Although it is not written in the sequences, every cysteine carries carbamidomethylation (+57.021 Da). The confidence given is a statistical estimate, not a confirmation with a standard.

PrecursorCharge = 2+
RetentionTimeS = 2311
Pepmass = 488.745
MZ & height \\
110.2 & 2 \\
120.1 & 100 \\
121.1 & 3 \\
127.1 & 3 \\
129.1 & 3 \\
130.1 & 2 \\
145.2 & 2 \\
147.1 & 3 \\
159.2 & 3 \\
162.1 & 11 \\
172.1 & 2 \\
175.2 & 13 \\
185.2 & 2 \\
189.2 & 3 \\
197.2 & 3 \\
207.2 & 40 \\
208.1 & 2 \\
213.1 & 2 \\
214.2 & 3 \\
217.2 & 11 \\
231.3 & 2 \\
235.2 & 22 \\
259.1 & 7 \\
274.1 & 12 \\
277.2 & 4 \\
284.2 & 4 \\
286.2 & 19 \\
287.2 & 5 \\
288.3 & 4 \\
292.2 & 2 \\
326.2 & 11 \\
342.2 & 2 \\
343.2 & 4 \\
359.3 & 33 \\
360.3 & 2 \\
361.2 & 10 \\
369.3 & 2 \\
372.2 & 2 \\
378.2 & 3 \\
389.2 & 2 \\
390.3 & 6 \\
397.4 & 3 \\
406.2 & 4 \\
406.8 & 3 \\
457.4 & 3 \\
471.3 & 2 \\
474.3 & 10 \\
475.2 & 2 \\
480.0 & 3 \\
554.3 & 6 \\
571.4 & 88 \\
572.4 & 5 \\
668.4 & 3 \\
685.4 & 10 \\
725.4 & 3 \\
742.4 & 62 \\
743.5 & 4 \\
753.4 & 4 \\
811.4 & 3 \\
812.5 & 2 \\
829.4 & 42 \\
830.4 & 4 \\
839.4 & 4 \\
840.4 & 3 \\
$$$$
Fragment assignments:
175.2: y1
207.2: a2
217.2: b2-H2O
235.2: b2
274.1: b3-H2O
286.2: y5^2
292.2: b3
342.2: y3-NH3
343.2: y6^2
359.3: y3
360.3: y3+i
378.2: a4
389.2: b4-NH3
406.2: b4
457.4: y4-NH3
474.3: y4
554.3: y5-NH3
571.4: y5
572.4: y5+i
668.4: y6-NH3
685.4: y6
725.4: y7-NH3
742.4: y7
743.5: y7+i
811.4: y8-H2O
829.4: y8
830.4: y8+i
Plausible peptides:
* FSGNPDALR (confidence 0.99)
Modifications: none
Neutral mass: 975.475 Da
Order not fixed by the main ion series: A7-L8

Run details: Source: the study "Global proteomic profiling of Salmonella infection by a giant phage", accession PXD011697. Recorded for this sample: organism: Salmonella enterica serovar Typhimurium; material: cells; medium: M9CA medium with glucose. Enzyme: trypsin. Measurements were performed with Orbitrap Fusion Lumos as the instrument. The fragment scans are low resolution (about ±0.5 m/z).